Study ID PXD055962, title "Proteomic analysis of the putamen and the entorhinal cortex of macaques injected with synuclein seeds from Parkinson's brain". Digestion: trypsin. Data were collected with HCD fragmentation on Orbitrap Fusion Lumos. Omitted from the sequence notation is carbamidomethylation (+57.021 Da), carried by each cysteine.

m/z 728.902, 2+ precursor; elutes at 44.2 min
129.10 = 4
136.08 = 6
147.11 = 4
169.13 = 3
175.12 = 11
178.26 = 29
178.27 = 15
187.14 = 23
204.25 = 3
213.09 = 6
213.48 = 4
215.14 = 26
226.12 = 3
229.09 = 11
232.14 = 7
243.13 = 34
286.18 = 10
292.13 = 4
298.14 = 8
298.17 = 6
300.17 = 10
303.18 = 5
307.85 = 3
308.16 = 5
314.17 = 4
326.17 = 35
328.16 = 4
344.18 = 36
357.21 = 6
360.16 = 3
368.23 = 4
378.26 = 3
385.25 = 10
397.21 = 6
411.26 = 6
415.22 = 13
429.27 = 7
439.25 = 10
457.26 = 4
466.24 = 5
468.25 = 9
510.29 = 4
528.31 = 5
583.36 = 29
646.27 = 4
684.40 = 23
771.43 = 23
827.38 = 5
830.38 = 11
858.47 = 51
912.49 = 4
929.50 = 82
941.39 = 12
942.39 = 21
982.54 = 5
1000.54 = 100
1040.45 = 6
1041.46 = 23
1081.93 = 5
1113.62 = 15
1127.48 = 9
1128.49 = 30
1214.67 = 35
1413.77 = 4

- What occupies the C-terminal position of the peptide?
  Arginine, written R.

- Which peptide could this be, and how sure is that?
  IETIAASSTPTPIR (prob. 0.99)

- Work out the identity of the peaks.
  - y1, 175.12
- y3, 385.25
- y5, 583.36
- y6, 684.40
- y7, 771.43
- y8, 858.47
- y9, 929.50
- y10, 1000.54
- y11, 1113.62
- y12, 1214.67
- b2, 243.13
- b3, 344.18
- b4, 457.26
- y3-NH3, 368.23
- y10-H2O, 982.54
- b3-H2O, 326.17
- b4-H2O, 439.25
- b5-H2O, 510.29
- a2, 215.14
- a4, 429.27
- internal-TIA, 286.18
- internal-TIAA, 357.21
- internal-TPTP, 397.21
- internal-ETIA, 415.22

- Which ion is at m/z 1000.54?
  That peak, m/z 1000.54, is y10: the last 10 residues (AASSTPTPIR), charge 1+.

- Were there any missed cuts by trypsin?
  The peptide contains none.